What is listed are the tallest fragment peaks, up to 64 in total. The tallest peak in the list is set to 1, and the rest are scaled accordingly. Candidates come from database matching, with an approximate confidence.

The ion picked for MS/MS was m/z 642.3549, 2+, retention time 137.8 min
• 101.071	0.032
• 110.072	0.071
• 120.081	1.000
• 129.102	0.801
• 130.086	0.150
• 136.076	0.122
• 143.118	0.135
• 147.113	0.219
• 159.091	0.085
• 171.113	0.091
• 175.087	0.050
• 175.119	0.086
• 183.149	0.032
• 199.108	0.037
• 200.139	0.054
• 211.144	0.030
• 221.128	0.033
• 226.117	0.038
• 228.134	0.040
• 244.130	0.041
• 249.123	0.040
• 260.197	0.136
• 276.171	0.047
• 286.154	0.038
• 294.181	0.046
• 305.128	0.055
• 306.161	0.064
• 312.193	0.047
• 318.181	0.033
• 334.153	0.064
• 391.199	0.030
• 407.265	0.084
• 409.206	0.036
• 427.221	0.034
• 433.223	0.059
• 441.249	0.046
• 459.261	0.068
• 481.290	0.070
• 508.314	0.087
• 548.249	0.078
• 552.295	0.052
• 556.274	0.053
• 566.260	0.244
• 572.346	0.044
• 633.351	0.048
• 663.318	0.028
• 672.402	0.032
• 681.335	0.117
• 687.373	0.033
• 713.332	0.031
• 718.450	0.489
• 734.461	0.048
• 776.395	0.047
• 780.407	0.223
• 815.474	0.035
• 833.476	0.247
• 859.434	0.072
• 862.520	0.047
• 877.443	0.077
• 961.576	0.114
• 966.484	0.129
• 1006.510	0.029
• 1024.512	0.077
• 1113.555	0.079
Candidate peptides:
1. (fo)-FFKDPLTFLK (confidence 80%)
Labelled peaks: 120.081 [imm(F)], 129.102 [y1-H2O], 718.450 [y6], 833.476 [y7], 566.260 [b4], 147.113 [y1], 130.086 [y1-NH3], 260.197 [y2], 961.576 [y8], 508.314 [y4], 407.265 [y3], 548.249 [b4-H2O], 1024.512 [b8], 877.443 [b7], 859.434 [b7-H2O], 481.290 [y8++], 459.261 [int. PLTF], 433.223 [b3-H2O], 305.128 [b2-H2O], 633.351 [p-H2O++], 312.193 [int. PLT], 276.171 [int. FK], 776.395 [b6], 294.181 [int. PLT-H2O], 572.346 [int. PLTFL], 244.130 [int. KD], 249.123 [int. TF], 815.474 [y7-H2O], 427.221 [int. DPLT], 221.128 [int. TF-CO], 183.149 [int. PL-CO], 391.199 [int. FKD], 211.144 [int. PL], 1006.510 [b8-H2O], 663.318 [b5]

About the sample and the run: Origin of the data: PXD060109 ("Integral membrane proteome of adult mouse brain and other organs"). organism=Mus musculus. Sample details: genotype: wild type; material: kidney; extract: integral membrane fraction (carbonate-extracted); time: adult. The digestion used trypsin.